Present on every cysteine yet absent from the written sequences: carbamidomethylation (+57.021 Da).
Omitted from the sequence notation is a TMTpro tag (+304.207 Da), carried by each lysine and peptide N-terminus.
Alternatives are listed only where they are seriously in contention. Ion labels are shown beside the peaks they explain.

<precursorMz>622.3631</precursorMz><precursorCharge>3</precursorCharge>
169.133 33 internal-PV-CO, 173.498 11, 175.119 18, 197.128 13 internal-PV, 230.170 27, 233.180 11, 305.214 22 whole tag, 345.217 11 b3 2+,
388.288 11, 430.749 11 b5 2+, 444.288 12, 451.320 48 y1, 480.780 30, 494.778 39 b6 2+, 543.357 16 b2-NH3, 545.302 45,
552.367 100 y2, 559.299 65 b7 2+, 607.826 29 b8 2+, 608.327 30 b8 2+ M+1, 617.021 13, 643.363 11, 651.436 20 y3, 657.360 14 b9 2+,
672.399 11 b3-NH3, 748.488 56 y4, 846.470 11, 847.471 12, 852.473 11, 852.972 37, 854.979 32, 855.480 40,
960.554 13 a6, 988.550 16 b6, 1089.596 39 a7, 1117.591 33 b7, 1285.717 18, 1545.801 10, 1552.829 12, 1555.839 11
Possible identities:
1. RVENGQEPVTK (confidence 99%)
Mods: only the fixed ones
Chemical formula: C68[13C]14H139N19[15N]4O25
Share of listed intensity explained: 62%
Bonds covered: 7 of 10
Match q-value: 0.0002
Source protein: Double-stranded RNA-specific adenosine deaminase (Adar, P55266)
Precursor neutral mass: 1864.067 Da

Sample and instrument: The sample was obtained from Rattus norvegicus. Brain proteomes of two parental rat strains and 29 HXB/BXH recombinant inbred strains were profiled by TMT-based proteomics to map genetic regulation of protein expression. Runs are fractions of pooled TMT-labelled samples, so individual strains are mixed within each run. The peptides result from digestion with trypsin. Instrument: Orbitrap Fusion; fragmentation: HCD.